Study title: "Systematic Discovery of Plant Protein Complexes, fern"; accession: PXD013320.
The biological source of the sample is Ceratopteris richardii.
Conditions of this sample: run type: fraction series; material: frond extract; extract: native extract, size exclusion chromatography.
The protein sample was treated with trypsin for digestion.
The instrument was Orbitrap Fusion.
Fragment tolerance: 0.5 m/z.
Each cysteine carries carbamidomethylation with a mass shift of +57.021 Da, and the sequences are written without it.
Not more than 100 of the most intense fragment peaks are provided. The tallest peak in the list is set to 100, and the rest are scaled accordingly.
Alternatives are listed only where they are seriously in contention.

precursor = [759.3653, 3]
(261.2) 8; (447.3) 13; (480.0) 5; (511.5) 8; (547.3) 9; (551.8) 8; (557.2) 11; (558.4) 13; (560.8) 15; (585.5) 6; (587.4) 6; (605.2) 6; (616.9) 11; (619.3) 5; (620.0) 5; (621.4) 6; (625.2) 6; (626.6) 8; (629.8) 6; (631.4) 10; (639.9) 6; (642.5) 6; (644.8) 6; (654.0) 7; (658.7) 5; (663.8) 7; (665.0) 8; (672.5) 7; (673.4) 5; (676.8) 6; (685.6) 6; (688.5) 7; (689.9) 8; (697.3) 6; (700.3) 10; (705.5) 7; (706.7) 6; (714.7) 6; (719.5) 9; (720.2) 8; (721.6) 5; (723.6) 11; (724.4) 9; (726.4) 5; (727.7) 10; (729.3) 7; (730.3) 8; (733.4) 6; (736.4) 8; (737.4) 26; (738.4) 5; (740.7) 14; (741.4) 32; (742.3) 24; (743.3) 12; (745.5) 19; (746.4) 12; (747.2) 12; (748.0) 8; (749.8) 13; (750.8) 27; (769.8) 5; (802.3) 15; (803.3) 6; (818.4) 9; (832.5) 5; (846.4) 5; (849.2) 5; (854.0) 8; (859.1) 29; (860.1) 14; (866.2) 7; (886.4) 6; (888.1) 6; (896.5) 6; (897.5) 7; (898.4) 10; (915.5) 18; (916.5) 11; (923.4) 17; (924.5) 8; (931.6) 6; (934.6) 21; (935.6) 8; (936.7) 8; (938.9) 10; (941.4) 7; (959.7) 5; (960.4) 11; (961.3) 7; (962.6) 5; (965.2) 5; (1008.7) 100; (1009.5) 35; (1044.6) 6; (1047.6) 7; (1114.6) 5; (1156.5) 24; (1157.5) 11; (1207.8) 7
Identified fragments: 1008.7 = y16++, 859.1 = y14++, 1156.5 = y9, 745.5 = y12++, 915.5 = y15++, 560.8 = b9++, 802.3 = y13++, 447.3 = b3, 1157.5 = y9 iso1, 547.3 = y4, 551.8 = b9-H2O++, 511.5 = b8++, 261.2 = b2, 896.5 = y7, 733.4 = y6
Assignment: LM[+15.9949]WLLNPHVPYYADENER
Assignment confidence: 99%
Close rivals: none
Backbone bonds with an ion: 10 of 17